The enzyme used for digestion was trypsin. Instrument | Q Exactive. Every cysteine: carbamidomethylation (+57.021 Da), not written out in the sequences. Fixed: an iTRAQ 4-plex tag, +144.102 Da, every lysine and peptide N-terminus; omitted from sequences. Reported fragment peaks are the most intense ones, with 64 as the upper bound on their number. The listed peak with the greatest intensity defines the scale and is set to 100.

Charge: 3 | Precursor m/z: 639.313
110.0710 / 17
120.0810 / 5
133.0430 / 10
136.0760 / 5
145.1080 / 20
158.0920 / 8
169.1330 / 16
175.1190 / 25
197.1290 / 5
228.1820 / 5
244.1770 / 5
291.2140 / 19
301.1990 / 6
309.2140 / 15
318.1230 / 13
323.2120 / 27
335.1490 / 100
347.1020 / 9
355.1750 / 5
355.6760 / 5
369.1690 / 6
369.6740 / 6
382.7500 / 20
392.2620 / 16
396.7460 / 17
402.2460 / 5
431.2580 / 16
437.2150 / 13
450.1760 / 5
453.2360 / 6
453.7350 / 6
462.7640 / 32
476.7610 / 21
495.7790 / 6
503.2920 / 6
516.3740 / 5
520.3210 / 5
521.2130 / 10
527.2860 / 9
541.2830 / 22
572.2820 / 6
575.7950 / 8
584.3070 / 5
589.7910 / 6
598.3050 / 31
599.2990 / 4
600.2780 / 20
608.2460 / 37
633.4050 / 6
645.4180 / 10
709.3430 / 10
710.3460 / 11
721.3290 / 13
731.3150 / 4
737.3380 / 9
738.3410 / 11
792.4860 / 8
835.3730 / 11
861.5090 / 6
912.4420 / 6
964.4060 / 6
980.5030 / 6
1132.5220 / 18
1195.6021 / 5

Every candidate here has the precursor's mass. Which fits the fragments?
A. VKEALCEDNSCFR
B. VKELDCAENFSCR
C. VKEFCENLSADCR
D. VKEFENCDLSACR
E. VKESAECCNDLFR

C (VKEFCENLSADCR).

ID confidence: 99%
Labelled peaks:
y(1) +R	175.1190
y(2) +C	335.1490
y(3) +D	450.1760
y(4) +A	521.2130
y(5) +S	608.2460
y(6) +L	721.3290
y(7) +N	835.3730
y(8) +E	964.4060
b(1) +V	244.1770
b(2) +K	516.3740
b(3) +E	645.4180
b(3)^2	323.2120
b(4) +F	792.4860
b(4)^2	396.7460
b(5)^2 +C	476.7610
b(6)^2 +E	541.2830
b(7) +N	1195.6021
b(7)^2	598.3050
y(1)-NH3	158.0920
y(2)-NH3	318.1230
b(7)-NH3^2	589.7910
int. ADC	347.1020
int. KE	402.2460
int. KEFC	709.3430
immonium F	120.0810
immonium C(cam)	133.0430
intact tag	145.1080